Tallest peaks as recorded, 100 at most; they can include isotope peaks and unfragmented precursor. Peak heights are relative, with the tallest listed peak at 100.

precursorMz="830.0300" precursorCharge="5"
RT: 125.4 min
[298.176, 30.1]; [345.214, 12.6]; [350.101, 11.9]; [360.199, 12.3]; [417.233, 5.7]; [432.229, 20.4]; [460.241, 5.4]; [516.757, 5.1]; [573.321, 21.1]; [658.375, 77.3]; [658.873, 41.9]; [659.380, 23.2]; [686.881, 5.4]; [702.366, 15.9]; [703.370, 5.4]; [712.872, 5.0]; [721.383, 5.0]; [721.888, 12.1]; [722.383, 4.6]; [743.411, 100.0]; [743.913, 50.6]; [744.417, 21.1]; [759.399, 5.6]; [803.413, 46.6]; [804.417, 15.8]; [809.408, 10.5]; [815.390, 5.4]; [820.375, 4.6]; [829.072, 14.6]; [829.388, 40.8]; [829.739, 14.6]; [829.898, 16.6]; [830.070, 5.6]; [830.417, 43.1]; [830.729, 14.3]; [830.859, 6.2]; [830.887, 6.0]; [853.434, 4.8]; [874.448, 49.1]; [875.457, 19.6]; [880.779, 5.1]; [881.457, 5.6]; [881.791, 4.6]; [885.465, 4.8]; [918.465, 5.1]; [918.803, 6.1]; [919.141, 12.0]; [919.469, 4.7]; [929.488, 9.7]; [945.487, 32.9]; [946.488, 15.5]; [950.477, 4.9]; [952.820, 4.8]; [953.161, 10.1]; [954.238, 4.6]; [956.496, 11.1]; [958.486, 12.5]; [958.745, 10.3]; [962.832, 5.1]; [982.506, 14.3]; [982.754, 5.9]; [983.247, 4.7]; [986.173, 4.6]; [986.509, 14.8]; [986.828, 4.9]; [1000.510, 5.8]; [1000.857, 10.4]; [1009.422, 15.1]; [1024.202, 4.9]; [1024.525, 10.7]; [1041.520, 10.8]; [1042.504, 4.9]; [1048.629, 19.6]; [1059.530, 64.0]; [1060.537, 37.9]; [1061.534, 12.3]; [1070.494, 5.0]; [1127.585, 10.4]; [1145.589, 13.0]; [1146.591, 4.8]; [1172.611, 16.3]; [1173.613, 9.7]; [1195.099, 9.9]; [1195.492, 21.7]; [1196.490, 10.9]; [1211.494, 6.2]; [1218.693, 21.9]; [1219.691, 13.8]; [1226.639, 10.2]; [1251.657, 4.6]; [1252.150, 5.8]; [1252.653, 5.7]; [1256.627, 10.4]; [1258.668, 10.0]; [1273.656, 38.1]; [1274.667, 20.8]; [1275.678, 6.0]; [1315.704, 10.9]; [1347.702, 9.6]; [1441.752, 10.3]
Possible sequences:
1. TTLTGLRPGTEYGIGVSAVKEDKESNPATINAATELDTPK at M+1 (prob. 0.80)
2. TTLTGLRPGTEYGIGVSAVKEDKESN(+0.98)PATINAATELDTPK (prob. 0.10)
A deamidated peptide is hard to tell from a heavier isotope of the unmodified one.
Protein match: Tenascin (TNC, P24821)
Species: Homo sapiens
Observed mass: 4145.114 Da (M+1 peak)
Marked peaks, taking the likeliest candidate:
b3-H2O 298.176
y3 345.214
b4 417.233
y4 460.241
y5 573.321
y6 702.366
y6 M+1 703.370
y14-NH3++ 712.872
y14++ 721.383
b14-H2O++ 721.888
b14-H2O++ M+1 722.383
b15++ 759.399
y7 803.413
y7 M+1 804.417
y8 874.448
y8 M+1 875.457
y9 945.487
y9 M+1 946.488
y18++ 950.477
y10-H2O 1041.520
y10-NH3 1042.504
y10 1059.530
y10 M+1 1060.537
y10 M+2 1061.534
y11 1172.611
y11 M+1 1173.613
y12-NH3 1256.627
y12 1273.656
y12 M+1 1274.667
y12 M+2 1275.678
b13 1347.702
y14 1441.752

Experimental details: Sample species: Homo sapiens. Enzyme used for proteolysis: trypsin. Fragmentation: HCD.